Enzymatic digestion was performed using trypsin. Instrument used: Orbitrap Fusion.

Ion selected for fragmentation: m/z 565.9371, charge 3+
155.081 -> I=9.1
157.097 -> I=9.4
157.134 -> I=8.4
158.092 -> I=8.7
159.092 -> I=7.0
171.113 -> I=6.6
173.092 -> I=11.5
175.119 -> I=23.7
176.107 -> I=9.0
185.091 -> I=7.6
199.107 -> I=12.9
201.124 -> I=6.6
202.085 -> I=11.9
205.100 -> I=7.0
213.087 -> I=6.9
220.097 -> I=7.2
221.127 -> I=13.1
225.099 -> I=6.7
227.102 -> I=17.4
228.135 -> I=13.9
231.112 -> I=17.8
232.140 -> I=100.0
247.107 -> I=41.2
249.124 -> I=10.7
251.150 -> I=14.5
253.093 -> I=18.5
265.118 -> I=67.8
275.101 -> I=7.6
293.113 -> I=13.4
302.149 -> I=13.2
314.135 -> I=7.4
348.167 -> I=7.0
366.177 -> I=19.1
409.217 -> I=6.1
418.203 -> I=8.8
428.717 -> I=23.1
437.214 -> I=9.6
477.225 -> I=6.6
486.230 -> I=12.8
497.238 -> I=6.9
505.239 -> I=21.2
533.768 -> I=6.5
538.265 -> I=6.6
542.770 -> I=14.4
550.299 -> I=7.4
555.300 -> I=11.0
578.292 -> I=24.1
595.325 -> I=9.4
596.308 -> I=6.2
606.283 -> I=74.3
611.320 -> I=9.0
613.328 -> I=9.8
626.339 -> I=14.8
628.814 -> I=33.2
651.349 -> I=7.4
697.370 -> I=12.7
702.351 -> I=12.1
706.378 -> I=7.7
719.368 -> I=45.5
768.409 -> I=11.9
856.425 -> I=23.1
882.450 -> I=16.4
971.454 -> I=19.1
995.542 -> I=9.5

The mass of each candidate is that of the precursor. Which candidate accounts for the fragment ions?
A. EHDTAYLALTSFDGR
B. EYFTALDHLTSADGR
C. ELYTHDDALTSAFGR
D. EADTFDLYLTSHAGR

EYFTALDHLTSADGR, choice B.

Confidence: 0.99
Assigned peaks: 155.08 (internal-TA-H2O), 158.09 (y(1)-NH3), 173.09 (internal-TA), 175.12 (y(1)), 221.13 (internal-FT-CO), 225.10 (internal-DH-CO), 231.11 (internal-FT-H2O), 232.14 (y(2)), 249.12 (internal-FT), 251.15 (internal-HL), 253.09 (internal-DH), 265.12 (a(2)), 275.10 (b(2)-H2O), 293.11 (b(2)), 366.18 (internal-LDH), 418.20 (y(4)), 428.72 (y(8)++), 437.21 (internal-ALDH), 477.23 (y(9)-H2O++), 486.23 (y(9)++), 505.24 (y(5)), 533.77 (y(10)-H2O++), 542.77 (y(10)++), 578.29 (y(11)++), 606.28 (y(6)), 628.81 (y(12)++), 702.35 (y(13)++), 719.37 (y(7)), 856.43 (y(8)), 971.45 (y(9))